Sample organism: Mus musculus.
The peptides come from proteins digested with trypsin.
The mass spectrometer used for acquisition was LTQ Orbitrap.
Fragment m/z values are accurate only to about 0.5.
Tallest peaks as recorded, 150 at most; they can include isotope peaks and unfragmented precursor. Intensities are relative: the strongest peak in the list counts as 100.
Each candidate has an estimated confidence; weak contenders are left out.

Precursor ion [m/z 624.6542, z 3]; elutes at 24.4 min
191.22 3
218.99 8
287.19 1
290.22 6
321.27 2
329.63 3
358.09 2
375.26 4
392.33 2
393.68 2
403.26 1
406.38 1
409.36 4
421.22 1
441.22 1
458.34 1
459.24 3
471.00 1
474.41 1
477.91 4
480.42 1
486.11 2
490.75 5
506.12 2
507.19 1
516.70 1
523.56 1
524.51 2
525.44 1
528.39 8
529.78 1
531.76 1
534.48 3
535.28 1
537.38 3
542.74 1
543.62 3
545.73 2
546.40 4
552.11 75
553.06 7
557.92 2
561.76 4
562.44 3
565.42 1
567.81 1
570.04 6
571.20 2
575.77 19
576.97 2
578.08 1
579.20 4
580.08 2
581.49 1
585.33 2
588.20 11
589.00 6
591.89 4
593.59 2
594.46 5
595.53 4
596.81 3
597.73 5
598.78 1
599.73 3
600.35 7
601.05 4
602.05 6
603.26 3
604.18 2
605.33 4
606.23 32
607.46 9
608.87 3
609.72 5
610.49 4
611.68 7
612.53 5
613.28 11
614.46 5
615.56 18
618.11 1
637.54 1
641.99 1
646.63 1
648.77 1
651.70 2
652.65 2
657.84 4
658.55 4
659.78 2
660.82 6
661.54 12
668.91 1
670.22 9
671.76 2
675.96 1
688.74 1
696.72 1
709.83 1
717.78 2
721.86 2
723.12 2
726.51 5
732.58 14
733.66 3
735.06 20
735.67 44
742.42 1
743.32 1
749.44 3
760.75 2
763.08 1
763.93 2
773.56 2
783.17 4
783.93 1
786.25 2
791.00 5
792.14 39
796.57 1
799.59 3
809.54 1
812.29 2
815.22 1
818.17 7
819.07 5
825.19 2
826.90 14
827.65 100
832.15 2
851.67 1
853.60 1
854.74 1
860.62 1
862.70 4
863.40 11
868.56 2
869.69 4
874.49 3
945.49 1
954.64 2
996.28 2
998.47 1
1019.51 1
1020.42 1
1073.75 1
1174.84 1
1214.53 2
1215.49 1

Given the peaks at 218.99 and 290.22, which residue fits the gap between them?
The difference is 71.23, which corresponds to alanine (A), residue mass 71.04.

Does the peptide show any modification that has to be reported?
Yes. Mods: a heavy SILAC label on K12 and a heavy SILAC label on K17.

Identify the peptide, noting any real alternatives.
FAALMQHQATDK[Label:13C(6)]DQAGK[Label:13C(6)] (high)

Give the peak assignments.
218.99 (b2), 290.22 (b3), 409.36 (y4), 528.39 (y14+++ or y10-H2O++), 537.38 (y10++), 552.11 (y15+++), 575.77 (y16+++), 606.23 (y11++), 670.22 (y12++), 732.58 (b13++), 735.67 (y13++), 792.14 (y14++), 827.65 (y15++), 863.40 (y16++), 874.49 (y8)

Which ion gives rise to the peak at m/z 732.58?
Ion b13++ is the peak at m/z 732.58: the first 13 residues (FAALMQHQATDKD), charge 2+.

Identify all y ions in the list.
y4, y8, y10, y11, y12, y13, y14, y15 and y16.

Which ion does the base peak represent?
The signal at m/z 827.65 corresponds to y15++, namely the last 15 residues (ALMQHQATDKDQAGK), charge 2+.